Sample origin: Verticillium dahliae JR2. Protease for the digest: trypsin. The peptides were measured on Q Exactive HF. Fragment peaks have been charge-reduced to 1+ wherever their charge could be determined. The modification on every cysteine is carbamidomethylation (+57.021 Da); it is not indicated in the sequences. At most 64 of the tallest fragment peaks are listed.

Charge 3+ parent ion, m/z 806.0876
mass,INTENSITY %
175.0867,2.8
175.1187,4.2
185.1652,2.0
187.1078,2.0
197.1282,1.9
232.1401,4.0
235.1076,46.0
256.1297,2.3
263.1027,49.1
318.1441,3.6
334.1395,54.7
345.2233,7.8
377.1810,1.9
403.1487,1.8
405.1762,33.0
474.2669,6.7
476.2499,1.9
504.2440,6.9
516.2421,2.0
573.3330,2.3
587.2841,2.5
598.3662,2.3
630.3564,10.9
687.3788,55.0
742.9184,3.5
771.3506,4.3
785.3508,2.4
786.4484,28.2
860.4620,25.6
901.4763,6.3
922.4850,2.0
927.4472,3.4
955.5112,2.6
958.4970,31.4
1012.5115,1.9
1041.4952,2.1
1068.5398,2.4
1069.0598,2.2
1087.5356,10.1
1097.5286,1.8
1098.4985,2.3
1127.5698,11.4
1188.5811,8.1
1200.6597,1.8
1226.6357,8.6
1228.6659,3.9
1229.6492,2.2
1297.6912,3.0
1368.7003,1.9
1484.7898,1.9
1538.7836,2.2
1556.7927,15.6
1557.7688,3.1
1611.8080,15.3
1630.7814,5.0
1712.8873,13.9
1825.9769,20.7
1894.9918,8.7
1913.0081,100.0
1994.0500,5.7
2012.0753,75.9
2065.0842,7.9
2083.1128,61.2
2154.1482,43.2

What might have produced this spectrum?
DFAAVSLRPGTLTEGDVGGVELGR
How sure: firm
Could also be: none

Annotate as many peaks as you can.
y1 at 175.1187, y2 at 232.1401, y3 at 345.2233, y4 at 474.2669, y5 at 573.3330, y6 at 630.3564, y7 at 687.3788, y8 at 786.4484, y9 at 901.4763, y10 at 958.4970, y11 at 1087.5356, y12 at 1188.5811, y16 at 1556.7927, y17 at 1712.8873, y18 at 1825.9769, y19 at 1913.0081, y20 at 2012.0753, y21 at 2083.1128, y22 at 2154.1482, b2 at 263.1027, b3 at 334.1395, b4 at 405.1762, b5 at 504.2440, b8 at 860.4620, b12 at 1228.6659, y16-18 at 1538.7836, y19-18 at 1894.9918, y20-18 at 1994.0500, y21-18 at 2065.0842, y22-17^2 at 1069.0598, a2 at 235.1076, a4 at 377.1810, a5 at 476.2499, VS internal at 187.1078, PGT internal at 256.1297, TEGD internal at 403.1487

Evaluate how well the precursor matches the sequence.
Theoretical m/z = 806.0871, thus error = +0.6 ppm.